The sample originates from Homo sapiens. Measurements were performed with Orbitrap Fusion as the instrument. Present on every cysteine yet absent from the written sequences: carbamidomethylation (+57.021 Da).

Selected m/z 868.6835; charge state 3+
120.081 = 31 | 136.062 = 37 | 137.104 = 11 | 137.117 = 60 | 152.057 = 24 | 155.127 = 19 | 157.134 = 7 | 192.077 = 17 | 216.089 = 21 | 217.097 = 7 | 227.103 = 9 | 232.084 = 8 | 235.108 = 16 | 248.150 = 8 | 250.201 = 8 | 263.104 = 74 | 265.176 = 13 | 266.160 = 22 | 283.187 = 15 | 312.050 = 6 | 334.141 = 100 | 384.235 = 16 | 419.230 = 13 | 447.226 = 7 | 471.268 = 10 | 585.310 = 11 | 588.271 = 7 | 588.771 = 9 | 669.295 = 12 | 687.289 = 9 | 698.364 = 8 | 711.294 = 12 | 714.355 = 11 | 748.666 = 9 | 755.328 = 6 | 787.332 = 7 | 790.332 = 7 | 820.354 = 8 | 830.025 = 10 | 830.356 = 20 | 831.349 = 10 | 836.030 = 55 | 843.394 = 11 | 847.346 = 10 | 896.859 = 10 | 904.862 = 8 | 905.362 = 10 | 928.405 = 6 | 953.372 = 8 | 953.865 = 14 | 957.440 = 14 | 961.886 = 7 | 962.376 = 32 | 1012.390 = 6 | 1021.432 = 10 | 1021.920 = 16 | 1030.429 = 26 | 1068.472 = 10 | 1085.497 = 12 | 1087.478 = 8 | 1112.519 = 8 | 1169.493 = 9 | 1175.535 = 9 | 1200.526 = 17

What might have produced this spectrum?
FDALK[Label:13C(6)15N(2)]DDDS[Phospho]GDHDQNEENSTQK[Label:13C(6)15N(2)]
Confidence in the match: 0.99

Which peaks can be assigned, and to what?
{"155.127": "y1", "283.187": "y2", "384.235": "y3", "471.268": "y4", "585.310": "y5", "714.355": "y6", "843.394": "y7", "957.440": "y8", "1085.497": "y9", "1200.526": "y10", "669.295": "y11++", "755.328": "y13++", "263.104": "b2", "334.141": "b3", "447.226": "b4", "698.364": "b6", "137.117": "y1-H2O", "265.176": "y2-H2O", "266.160": "y2-NH3", "1068.472": "y9-NH3", "847.346": "y15-H3PO4++", "904.862": "y16-H3PO4++", "962.376": "y17-H3PO4++", "1030.429": "y18-H3PO4++", "1169.493": "b11-H3PO4", "711.294": "b13-H3PO4++", "896.859": "b16-H3PO4++", "235.108": "a2", "419.230": "a4", "836.030": "precursor-H3PO4+++", "250.201": "int(LK[Label:13C(6)15N(2)])", "120.081": "Imm-F", "905.362": "y16-H3PO4++ iso1"}

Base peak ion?
m/z 334.141 is due to b3, that is, the first 3 residues (FDA), charge 1+.